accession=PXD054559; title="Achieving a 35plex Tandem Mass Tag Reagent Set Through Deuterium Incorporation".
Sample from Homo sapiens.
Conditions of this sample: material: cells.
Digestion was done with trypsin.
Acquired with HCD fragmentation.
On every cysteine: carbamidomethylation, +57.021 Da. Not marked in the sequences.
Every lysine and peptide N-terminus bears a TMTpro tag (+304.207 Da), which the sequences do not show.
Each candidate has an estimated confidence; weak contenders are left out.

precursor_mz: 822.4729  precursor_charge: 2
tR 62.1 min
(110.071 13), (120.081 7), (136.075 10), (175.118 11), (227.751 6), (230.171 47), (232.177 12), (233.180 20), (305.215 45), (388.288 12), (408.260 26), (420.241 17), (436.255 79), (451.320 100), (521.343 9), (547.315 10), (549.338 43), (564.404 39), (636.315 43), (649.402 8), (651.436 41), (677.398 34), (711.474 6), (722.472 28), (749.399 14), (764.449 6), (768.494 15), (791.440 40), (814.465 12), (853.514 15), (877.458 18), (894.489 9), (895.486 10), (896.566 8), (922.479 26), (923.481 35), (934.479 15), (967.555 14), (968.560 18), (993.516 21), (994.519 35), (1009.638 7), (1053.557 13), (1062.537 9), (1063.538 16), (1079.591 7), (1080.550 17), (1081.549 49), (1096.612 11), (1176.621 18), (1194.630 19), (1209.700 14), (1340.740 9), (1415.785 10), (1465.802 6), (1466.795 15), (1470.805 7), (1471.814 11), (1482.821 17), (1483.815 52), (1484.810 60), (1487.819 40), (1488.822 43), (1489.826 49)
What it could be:
#1 MLQNMASIK	99%
Formula: C59[13C]14H128N14[15N]4O19S2 | Theoretical neutral mass: 1642.9396 Da | Precursor mass error: -5.1 ppm | Backbone bonds with an ion: 8 of 8 | Neutral mass: 1642.931 Da | Residues whose order the peaks leave open: none
Fragment annotation:
m/z 451.320: y1
m/z 564.404: y2
m/z 651.436: y3
m/z 722.472: y4
m/z 853.514: y5
m/z 967.555: y6
m/z 436.255: b1
m/z 549.338: b2
m/z 677.398: b3
m/z 791.440: b4
m/z 922.479: b5
m/z 993.516: b6
m/z 1080.550: b7
m/z 1062.537: b7-H2O
m/z 408.260: a1
m/z 521.343: a2
m/z 649.402: a3
m/z 894.489: a5
m/z 305.215: cleaved tag
m/z 895.486: a5 isotope